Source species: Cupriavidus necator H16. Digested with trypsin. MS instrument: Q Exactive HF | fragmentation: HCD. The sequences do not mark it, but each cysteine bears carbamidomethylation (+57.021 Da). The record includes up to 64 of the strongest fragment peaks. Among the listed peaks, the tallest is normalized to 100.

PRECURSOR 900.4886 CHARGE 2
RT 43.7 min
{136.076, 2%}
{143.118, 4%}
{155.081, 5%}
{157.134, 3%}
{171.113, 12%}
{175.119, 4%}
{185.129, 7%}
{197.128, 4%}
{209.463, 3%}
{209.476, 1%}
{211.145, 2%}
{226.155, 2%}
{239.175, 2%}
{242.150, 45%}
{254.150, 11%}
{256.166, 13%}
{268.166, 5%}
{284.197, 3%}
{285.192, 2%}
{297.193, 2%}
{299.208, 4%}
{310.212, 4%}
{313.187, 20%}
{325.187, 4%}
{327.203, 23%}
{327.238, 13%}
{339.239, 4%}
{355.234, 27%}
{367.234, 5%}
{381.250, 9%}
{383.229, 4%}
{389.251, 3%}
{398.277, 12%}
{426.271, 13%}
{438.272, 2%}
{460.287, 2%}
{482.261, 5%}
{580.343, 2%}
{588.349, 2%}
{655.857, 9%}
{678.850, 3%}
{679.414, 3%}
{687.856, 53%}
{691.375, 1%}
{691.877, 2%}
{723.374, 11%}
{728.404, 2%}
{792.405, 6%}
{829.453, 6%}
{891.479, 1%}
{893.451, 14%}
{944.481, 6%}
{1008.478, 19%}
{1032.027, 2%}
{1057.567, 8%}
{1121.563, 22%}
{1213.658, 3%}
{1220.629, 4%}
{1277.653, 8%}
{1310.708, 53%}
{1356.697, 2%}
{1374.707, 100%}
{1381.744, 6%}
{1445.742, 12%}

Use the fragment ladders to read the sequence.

Precursor: m/z 900.4886; charge: 2+; neutral mass: 1798.963 Da.

With water plus a proton (19.018) as the starting point, the y ladder from the C-terminus reads:
y1 175.119: +156.101 = R
y3 389.251: +214.132 = a gap that may be L/I + T (this step gives no order)
y4 460.287: +71.036 = A
y5 588.349: +128.062 = Q
y7 792.405: +204.056 = a gap that may be G + M(+15.99) (this step gives no order)
y8 893.451: +101.046 = T
y9 1008.478: +115.027 = D
y10 1121.563: +113.085 = L/I
y11 1220.629: +99.066 = V
y12 1277.653: +57.024 = G
y13 1374.707: +97.054 = P
y14 1445.742: +71.035 = A
Delta mass, final y ion to intact peptide (MH+): 354.23 = a stretch that the mass alone does not identify

b fragments, read from the N-terminus, starting with one proton (1.007):
b2 171.113: +170.106 = a gap that may be A + V, or G + L/I (this step gives no order)
b3 242.150: +71.037 = A
b4 355.234: +113.084 = L/I
b5 426.271: +71.037 = A
b7 580.343: +154.072 = a gap that may be G + P (this step gives no order)
b8 679.414: +99.071 = V

These singly charged ions give only part of the sequence: {170.106}ALAPGVLDT{204.056}QA{214.132}R. Mass does not tell L from I, so L stands for either.

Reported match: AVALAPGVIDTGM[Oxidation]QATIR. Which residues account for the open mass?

170.106 Da is AV, whose residues add up to 170.106.
204.056 Da is GM[Oxidation], whose residues add up to 204.057.
214.132 Da is TI, whose residues add up to 214.132.
Calculated mass 1798.961 Da; observed 1798.963 Da.

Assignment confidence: 99%
Fragment assignments:
143.118	a2
155.081	internal PG
157.134	internal AL-CO
171.113	b2
175.119	y1
185.129	internal AL
242.150	b3
254.150	internal PGV
256.166	internal ALA
284.197	internal VAL
325.187	internal APGV
327.238	a4
355.234	b4
367.234	internal PGVI
389.251	y3
398.277	a5
426.271	b5
460.287	y4
482.261	internal PGVID
580.343	b7
588.349	y5
655.857	y13-CH4SO^2+
678.850	y13-H2O^2+
679.414	b8
687.856	y13^2+
691.375	y14-CH4SO^2+
691.877	y14-CH4SO^2+ isotope
723.374	y14^2+
728.404	y7-CH4SO
792.405	y7
829.453	y8-CH4SO
891.479	p-H2O^2+
893.451	y8
944.481	y9-CH4SO
1008.478	y9
1057.567	y10-CH4SO
1121.563	y10
1213.658	y12-CH4SO
1220.629	y11
1277.653	y12
1310.708	y13-CH4SO
1356.697	y13-H2O
1374.707	y13
1381.744	y14-CH4SO
1445.742	y14